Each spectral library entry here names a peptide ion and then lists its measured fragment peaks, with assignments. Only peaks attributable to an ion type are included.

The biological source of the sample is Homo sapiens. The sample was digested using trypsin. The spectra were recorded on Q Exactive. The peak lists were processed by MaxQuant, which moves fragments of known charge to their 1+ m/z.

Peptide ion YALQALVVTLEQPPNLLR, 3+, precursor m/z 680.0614
175.12 3 y1+
207.11 3 a2+
235.11 8 b2+
306.69 3 y5++
313.19 6 int. ALQ
547.29 3 b5+
612.38 9 y5+
660.37 8 b6+
692.41 2 y6-NH3+
709.43 100 y6+
759.44 7 b7+
820.46 6 y7-NH3+
837.49 23 y7+
949.50 3 y8-NH3+
966.53 18 y8+
Match confidence: near certain, 99%